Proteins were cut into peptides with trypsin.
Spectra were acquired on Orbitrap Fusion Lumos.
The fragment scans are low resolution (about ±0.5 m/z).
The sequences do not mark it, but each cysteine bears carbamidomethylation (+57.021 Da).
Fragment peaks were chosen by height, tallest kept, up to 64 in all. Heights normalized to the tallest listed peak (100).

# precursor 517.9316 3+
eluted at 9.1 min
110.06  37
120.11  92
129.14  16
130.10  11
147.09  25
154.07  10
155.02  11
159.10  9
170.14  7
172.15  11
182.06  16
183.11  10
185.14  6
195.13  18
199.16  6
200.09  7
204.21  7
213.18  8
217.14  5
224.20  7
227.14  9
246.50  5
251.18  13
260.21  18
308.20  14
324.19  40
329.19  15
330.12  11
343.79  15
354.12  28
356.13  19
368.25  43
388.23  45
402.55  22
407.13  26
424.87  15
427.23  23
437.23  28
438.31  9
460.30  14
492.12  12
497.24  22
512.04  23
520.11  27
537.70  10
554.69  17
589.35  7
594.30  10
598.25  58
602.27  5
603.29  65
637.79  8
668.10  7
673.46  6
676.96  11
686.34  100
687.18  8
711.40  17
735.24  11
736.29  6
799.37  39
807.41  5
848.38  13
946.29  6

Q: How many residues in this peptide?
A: 14 residues.

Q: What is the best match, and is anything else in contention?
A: QAFPDGHLPEEALK - 0.99

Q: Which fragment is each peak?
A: 110.06 immonium H, 120.11 immonium F, 129.14 y1-H2O, 147.09 y1, 172.15 a2, 182.06 b2-H2O, 200.09 b2, 260.21 y2, 329.19 b3-H2O, 343.79 y6++, 368.25 b7-H2O++, 424.87 b8-H2O++, 427.23 b4-NH3, 460.30 y4, 497.24 y9++, 512.04 precursor-H2O+++, 537.70 b10-H2O++, 554.69 y10++, 589.35 y5, 598.25 b6-H2O, 602.27 b11-H2O++, 603.29 y11++, 637.79 b12-H2O++, 676.96 y12++, 686.34 y6, 687.18 y6 M+1, 799.37 y7, 848.38 b8-H2O

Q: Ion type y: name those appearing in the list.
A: y1, y2, y4, y5, y6, y7, y9, y10, y11 and y12.

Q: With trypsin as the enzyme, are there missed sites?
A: No missed sites.

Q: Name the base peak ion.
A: Ion: y6. m/z: 686.34. Corresponds to the last 6 residues (PEEALK), charge 1+.

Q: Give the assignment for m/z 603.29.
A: Identity of m/z 603.29: y11++ - the last 11 residues (PDGHLPEEALK), charge 2+.